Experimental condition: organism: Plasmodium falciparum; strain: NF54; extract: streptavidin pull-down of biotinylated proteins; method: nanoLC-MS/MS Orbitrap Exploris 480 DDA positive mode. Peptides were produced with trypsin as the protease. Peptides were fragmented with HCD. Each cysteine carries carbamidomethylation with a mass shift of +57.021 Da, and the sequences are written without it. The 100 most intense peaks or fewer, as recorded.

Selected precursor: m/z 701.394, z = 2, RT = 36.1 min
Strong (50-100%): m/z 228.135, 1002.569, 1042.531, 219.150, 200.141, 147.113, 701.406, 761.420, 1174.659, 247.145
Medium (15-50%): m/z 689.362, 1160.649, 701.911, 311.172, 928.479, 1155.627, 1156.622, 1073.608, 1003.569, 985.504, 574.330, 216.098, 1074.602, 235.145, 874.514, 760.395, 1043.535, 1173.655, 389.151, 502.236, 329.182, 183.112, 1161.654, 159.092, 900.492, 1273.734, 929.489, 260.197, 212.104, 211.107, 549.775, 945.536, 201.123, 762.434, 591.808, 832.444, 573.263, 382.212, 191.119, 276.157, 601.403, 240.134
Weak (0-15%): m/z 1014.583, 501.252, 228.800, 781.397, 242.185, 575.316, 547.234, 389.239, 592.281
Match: INTAGAICLDILK [99%]
PTMs: only the fixed ones
Molecular formula: C61H108N16O19S
Calculated monoisotopic mass: 1400.7697 Da
Intensity explained: 43%
Cleavages seen: 9 of 12
Neutral mass: 1400.773 Da
Cleavage: one end was not made by the enzyme
Stretches of unproven order: I1-N2, L9-I11
Fragment ions: 147.11 y1 +K, 260.20 y2 +L, 601.40 y5 +LDI, 761.42 y6 +C, 874.51 y7 +I, 945.54 y8 +A, 1002.57 y9 +G, 1073.61 y10 +A, 1174.66 y11 +T, 228.14 b2 +IN, 329.18 b3 +T, 242.19 y2-H2O, 211.11 b2-NH3, 311.17 b3-H2O, 382.21 b4-H2O, 200.14 a2, 216.10 int(NT), 389.15 int(CLD), 502.24 int(ICLD), 1003.57 y9 13C, 1074.60 y10 13C